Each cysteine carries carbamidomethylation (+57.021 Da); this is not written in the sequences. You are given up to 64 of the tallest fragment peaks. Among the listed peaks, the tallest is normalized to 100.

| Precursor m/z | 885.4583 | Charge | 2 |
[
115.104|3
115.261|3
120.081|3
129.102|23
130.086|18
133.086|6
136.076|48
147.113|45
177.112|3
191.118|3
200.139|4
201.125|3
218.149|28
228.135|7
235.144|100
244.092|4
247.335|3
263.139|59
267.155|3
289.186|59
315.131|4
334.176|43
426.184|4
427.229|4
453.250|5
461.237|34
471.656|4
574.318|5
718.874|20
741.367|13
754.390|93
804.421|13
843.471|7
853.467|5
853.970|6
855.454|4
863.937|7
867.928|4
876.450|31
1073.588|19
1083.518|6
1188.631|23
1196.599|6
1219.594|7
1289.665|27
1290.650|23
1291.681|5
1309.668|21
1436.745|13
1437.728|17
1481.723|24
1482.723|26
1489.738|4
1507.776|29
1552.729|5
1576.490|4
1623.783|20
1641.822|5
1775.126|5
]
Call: YVAFTDTERLIGDAAK, confident, 99%
Calculated mass: 1768.8996 Da
Error: +1.4 ppm
Explained intensity: 84%
Observed mass: 1768.902 Da
Order taken from the database: Y1-V2, T7-R9, G12-D13
Fragment ions:
[
115.104|3 ?
115.261|3 ?
120.081|3 F immonium
129.102|23 y1-H2O+
130.086|18 y1-NH3+
133.086|6 ?
136.076|48 Y immonium
147.113|45 y1+
177.112|3 ?
191.118|3 ?
200.139|4 y2-H2O+
201.125|3 y2-NH3+
218.149|28 y2+
228.135|7 ?
235.144|100 a2+
244.092|4 internal GDA
247.335|3 ?
263.139|59 b2+
267.155|3 ?
289.186|59 y3+
315.131|4 internal GDAA
334.176|43 b3+
426.184|4 ?
427.229|4 ?
453.250|5 ?
461.237|34 y5+
471.656|4 ?
574.318|5 y6+
718.874|20 y13++
741.367|13 b13++
754.390|93 y14++
804.421|13 ?
843.471|7 ?
853.467|5 ?
853.970|6 ?
855.454|4 ?
863.937|7 ?
867.928|4 ?
876.450|31 precursor-H2O++
1073.588|19 y10+
1083.518|6 b9+
1188.631|23 y11+
1196.599|6 b10+
1219.594|7 ?
1289.665|27 y12+
1290.650|23 ?
1291.681|5 b11-H2O+
1309.668|21 b11+
1436.745|13 y13+
1437.728|17 ?
1481.723|24 b13+
1482.723|26 b13+ M+1
1489.738|4 ?
1507.776|29 y14+
1552.729|5 ?
1576.490|4 ?
1623.783|20 b15+
1641.822|5 ?
1775.126|5 ?
]

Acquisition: Species of origin: Homo sapiens. Sample details: material: colorectal tissue, microdissected cells (FFPE); clinical group: cancer. The peptide ions were fragmented by HCD.